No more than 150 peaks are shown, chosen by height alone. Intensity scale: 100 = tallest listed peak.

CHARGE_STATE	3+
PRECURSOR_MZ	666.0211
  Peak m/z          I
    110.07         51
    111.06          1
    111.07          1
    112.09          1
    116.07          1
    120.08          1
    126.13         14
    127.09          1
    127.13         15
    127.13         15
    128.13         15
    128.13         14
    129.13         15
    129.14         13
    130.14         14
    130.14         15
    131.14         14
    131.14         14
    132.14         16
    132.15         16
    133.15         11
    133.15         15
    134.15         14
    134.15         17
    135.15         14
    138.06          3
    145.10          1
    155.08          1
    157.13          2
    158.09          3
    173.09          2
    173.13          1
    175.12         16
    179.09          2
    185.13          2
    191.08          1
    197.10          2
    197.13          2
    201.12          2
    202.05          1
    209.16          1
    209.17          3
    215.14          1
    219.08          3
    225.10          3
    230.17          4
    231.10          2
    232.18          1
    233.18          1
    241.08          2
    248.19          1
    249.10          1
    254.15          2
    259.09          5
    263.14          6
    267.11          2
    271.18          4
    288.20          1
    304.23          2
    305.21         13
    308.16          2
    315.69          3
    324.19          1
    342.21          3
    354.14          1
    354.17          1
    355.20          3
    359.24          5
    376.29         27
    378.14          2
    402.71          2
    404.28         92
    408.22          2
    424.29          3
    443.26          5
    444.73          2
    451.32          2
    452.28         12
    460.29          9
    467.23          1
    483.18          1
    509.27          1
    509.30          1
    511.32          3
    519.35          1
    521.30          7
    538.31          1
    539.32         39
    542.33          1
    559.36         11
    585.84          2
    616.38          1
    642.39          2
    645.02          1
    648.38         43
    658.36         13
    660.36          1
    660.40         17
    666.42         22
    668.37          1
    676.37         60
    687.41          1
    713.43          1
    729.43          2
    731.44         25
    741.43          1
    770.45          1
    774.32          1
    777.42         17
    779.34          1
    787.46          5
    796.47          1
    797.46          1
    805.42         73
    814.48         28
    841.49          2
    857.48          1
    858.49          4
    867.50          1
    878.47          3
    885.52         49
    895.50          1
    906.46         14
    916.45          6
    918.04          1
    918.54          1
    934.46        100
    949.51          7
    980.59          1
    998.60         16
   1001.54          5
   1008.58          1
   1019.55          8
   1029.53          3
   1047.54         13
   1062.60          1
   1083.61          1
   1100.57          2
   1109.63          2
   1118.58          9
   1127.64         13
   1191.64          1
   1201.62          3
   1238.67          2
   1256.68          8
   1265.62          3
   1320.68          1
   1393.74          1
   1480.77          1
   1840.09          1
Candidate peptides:
* [TMTpro]-FSHEEIAM[Oxidation]ATVTALR [99%]
Modifications: a TMTpro tag on the N-terminus and oxidation on M8
Precursor error: -0.3 ppm
Intensity explained: 81%
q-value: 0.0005
Precursor neutral mass: 1995.041 Da
Fragment annotation: y1 = 175.12; y2 = 288.20; y3 = 359.24; y4 = 460.29; y5 = 559.36; y6 = 660.40; y7 = 731.44; y8 = 878.47; y9 = 949.51; y10 = 1062.60; y11 = 1191.64; y12 = 1320.68; b1 = 452.28; b2 = 539.32; b3 = 676.37; b4 = 805.42; b5 = 934.46; b6 = 1047.54; b7 = 1118.58; b8 = 1265.62; y1-NH3 = 158.09; y2-NH3 = 271.18; y3-NH3 = 342.21; y4-NH3 = 443.26; y5-NH3 = 542.33; y6-H2O = 642.39; y7-H2O = 713.43; y8-CH4SO = 814.48; y9-CH4SO = 885.52; y10-CH4SO = 998.60; y11-CH4SO = 1127.64; y12-CH4SO = 1256.68; y13-CH4SO = 1393.74; y14-CH4SO = 1480.77; b2-H2O = 521.30; b3-H2O = 658.36; b5-H2O = 916.45; b6-H2O = 1029.53; b7-H2O = 1100.57; b8-CH4SO = 1201.62; a1 = 424.29; a2 = 511.32; a3 = 648.38; a4 = 777.42; a5 = 906.46; a6 = 1019.55; int(AT-CO) = 145.10; int(AT-H2O) = 155.08; int(IA-CO) = 157.13; int(AT) = 173.09; int(TV-CO) = 173.13; int(IA) = 185.13; int(AM[Oxidation]-CO) = 191.08; int(SH-CO) = 197.10; int(TV) = 201.12; int(AM[Oxidation]) = 219.08; int(SH) = 225.10; int(EE-CO) = 231.10; int(EE-H2O) = 241.08; int(HE-H2O) = 249.10; int(EE) = 259.09; int(HE) = 267.11; int(SHE) = 354.14; int(SHEE) = 483.18; imm H = 110.07; imm R-NH3 = 112.09; imm F = 120.08; whole tag = 305.21; reporter = 126.13; reporter = 127.13; reporter = 127.13; reporter = 128.13; reporter = 128.13; reporter = 129.13; reporter = 129.14; reporter = 130.14; reporter = 130.14; reporter = 131.14; reporter = 131.14; reporter = 132.14; reporter = 132.15; reporter = 133.15; reporter = 133.15; reporter = 134.15; reporter = 134.15; reporter = 135.15; imm H M+1 = 111.07

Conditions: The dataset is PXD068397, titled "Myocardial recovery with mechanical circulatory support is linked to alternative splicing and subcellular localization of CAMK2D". The sample originates from Homo sapiens. Proteins were proteolysed with trypsin. The spectra were recorded on Q Exactive HF-X. Peaks come from MaxQuant's processed lists, in which most multiply charged fragments are given as 1+.